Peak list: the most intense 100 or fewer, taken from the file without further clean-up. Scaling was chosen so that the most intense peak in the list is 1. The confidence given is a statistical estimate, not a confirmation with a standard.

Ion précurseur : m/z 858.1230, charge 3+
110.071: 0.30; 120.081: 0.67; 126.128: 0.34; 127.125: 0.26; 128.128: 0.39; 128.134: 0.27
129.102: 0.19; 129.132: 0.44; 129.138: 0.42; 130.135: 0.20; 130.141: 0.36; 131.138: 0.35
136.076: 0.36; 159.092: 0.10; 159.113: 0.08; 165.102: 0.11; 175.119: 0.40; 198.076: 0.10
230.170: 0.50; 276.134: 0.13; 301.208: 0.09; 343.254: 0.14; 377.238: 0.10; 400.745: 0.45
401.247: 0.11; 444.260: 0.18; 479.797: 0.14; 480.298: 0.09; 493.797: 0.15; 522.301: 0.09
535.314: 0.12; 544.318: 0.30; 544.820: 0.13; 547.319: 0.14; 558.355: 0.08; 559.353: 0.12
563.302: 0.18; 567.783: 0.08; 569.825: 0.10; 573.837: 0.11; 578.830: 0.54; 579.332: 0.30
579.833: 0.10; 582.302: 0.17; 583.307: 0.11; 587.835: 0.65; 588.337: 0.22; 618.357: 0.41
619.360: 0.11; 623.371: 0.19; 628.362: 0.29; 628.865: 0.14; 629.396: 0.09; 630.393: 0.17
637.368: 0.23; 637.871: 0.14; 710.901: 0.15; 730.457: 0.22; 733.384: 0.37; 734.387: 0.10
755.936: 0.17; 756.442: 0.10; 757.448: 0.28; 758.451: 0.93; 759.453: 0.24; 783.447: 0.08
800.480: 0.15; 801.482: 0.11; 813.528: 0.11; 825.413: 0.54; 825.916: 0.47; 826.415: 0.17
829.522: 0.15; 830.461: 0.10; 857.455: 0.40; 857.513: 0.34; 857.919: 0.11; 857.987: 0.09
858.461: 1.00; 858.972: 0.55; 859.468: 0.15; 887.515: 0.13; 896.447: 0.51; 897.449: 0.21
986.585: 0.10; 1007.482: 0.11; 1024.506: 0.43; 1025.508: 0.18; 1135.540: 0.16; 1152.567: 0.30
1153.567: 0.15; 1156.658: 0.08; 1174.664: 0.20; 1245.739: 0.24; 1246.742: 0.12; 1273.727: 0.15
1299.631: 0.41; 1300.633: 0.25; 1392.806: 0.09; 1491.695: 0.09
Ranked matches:
1) (+229.16)-RVSIDSVTSVFQQYDASSVVR [99%]
Modified residues: a TMT 6/10/11-plex tag on the N-terminus
Elemental formula: C109[13C]4H183N30[15N]O37
Precursor error: -0.9 ppm
Bond coverage: 13 of 20
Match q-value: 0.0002
From protein: Circadian clock oscillator protein KaiC (kaiC, Q79PF4)
Position in protein: 141-161
Species: Synechococcus elongatus
Measured neutral mass: 2571.347 Da
Residues whose order the peaks leave open: R1-D5, S17-V20
Fragment assignments: 175.119 -> y1 +R, 547.319 -> y5, 618.357 -> y6 +A, 733.384 -> y7 +D, 896.447 -> y8 +Y, 1024.506 -> y9 +Q, 1152.567 -> y10 +Q, 1299.631 -> y11 +F, 800.480 -> b5, 400.745 -> b5++, 887.515 -> b6 +S, 444.260 -> b6++, 986.585 -> b7 +V, 493.797 -> b7++, 544.318 -> b8++ +T, 1174.664 -> b9 +S, 587.835 -> b9++, 1273.727 -> b10 +V, 637.368 -> b10++, 710.901 -> b11++ +F, 1007.482 -> y9-NH3, 1135.540 -> y10-NH3, 567.783 -> y10-H2O++, 535.314 -> b8-H2O++, 1156.658 -> b9-H2O, 578.830 -> b9-H2O++, 628.362 -> b10-H2O++, 1245.739 -> a10, 276.134 -> internal FQ, 120.081 -> imm. F, 136.076 -> imm. Y, 230.170 -> whole tag, 126.128 -> tag reporter, 127.125 -> tag reporter, 128.128 -> tag reporter, 128.134 -> tag reporter, 129.132 -> tag reporter, 129.138 -> tag reporter, 130.135 -> tag reporter, 130.141 -> tag reporter, 131.138 -> tag reporter, 401.247 -> b5++ iso1, 544.820 -> b8++ iso1, 579.332 -> b9-H2O++ iso1, 579.833 -> b9-H2O++ iso2, 588.337 -> b9++ iso1, 619.360 -> y6 iso1, 628.865 -> b10-H2O++ iso1, 637.871 -> b10++ iso1, 734.387 -> y7 iso1, 801.482 -> b5 iso1, 897.449 -> y8 iso1, 1025.508 -> y9 iso1, 1153.567 -> y10 iso1, 1246.742 -> a10 iso1, 1300.633 -> y11 iso1

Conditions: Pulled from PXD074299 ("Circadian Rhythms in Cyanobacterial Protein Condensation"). The material is from Synechococcus elongatus PCC 7942 = FACHB-805. Experimental condition: strain: PCC 7942; time: dawn; extract: soluble supernatant fraction. The protease here was trypsin. Precursors were fragmented using HCD; instrument: Orbitrap Fusion Lumos.